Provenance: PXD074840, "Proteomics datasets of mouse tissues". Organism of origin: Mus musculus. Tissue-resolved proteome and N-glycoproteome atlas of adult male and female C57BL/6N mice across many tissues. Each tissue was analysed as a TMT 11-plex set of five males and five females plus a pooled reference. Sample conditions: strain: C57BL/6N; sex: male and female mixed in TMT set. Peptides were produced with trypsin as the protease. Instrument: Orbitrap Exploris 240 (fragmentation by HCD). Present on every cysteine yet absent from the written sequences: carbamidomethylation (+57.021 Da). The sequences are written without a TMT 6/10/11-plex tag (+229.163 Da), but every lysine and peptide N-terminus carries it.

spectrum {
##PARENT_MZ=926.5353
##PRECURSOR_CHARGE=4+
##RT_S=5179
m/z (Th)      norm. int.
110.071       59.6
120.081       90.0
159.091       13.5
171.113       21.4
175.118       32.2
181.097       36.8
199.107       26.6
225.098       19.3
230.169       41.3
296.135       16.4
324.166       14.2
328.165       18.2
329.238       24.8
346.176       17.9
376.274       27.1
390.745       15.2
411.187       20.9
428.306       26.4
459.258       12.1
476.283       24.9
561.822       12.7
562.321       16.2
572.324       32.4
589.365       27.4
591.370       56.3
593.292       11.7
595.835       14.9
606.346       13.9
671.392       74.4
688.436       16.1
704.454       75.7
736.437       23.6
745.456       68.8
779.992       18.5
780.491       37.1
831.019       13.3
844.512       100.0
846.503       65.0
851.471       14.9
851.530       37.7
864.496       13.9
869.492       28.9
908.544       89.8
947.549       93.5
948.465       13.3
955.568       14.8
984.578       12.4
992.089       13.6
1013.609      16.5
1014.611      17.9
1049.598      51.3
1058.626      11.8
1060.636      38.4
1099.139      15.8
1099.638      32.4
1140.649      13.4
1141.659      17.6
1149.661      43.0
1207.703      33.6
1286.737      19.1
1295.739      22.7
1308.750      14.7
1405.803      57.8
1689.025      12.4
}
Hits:
1. VVYIFGPPVKEPPTDVTPTFLTTGVLSTLR	0.99
Elemental formula: C169[13C]8H282N36[15N]2O47; Calculated monoisotopic mass: 3702.1054 Da; Explained intensity: 68%
What each peak is: {"844.512": "b11++", "947.549": "y9+", "120.081": "imm(F)", "908.544": "b6+", "704.454": "b4+", "745.456": "y7+", "846.503": "y8+", "1405.803": "y13+", "591.370": "b3+", "1049.598": "b15++", "1149.661": "b17++", "230.169": "intact tag", "1060.636": "y10+", "851.530": "b5+", "181.097": "int. PT-H2O", "1207.703": "y11+", "1099.638": "b16++ 13C", "175.118": "y1+", "589.365": "y5+", "199.107": "int. PT", "428.306": "b2+", "476.283": "y4+", "329.238": "b1+", "171.113": "int. PT-CO", "411.187": "int. PPTD", "779.992": "b10++", "328.165": "int. PTF-H2O", "346.176": "int. PTF", "688.436": "y6+", "1099.139": "b16++", "1308.750": "y12+", "992.089": "b14++", "1140.649": "b17-H2O++", "459.258": "y4-NH3+"}
Further peaks fit a co-eluting peptide: QVDVPTLTGAFGILASHVPTLQVLRPGLVVVHTEDGTTTK [z=5] - y1+ 376.274, b3+ 572.324, b4+ 671.392, y5+ 736.437, y6+ 851.471, b6+ 869.492